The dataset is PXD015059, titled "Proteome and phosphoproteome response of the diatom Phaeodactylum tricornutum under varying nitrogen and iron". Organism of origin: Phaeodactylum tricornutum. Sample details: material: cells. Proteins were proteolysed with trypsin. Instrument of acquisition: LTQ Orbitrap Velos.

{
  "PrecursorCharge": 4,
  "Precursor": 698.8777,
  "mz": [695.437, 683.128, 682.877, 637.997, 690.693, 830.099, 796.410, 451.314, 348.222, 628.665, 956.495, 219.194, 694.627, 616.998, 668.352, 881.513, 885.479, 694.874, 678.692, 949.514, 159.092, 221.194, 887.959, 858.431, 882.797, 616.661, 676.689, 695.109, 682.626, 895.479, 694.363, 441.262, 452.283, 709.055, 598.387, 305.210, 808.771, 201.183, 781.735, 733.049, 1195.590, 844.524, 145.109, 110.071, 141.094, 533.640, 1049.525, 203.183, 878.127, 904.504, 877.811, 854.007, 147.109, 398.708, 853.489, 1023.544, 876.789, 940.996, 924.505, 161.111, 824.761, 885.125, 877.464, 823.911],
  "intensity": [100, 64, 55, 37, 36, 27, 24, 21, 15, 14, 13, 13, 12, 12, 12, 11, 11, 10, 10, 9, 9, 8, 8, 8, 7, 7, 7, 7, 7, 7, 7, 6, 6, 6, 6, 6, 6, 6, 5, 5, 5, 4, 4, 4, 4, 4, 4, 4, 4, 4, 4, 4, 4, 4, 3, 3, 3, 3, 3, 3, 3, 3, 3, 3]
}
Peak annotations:
immonium H	110.071
immonium W	159.092
intact tag	305.210
y(3)^2	348.222
y(4)^2	441.262
y(1)	451.314
b(1)	452.283
y(2)	598.387
b(12)^3	637.997
b(3)	668.352
p-CH4SO^4	682.877
p-CH4SO^4 iso1	683.128
p-H2O^4	694.363
p-NH3^4	694.627
p-NH3^4 iso1	694.874
y(3)	695.437
y(13)^3	709.055
b(5)	796.410
b(6)-H2O	877.464
y(4)	881.513
y(9)^2	885.479
b(11)^2	887.959
b(6)	895.479
y(10)-NH3^2	940.996
y(10)^2	949.514
b(12)^2	956.495
b(7)	1023.544
b(13)^2	1049.525
b(9)	1195.590
Candidates, best first:
- (+304.21)-FTDAGVQGDM(+15.99)K(+304.21)HWPFK(+304.21) (0.99)
Elemental formula: C107[13C]21H194N31[15N]3O33S; Calculated monoisotopic mass: 2791.4884 Da; Matched intensity: 66%; Bonds covered: 11 of 15; Protein: Protein heat shock protein Hsp70 (HSP70A, B7FQ84); Species: Phaeodactylum tricornutum; Neutral mass: 2791.482 Da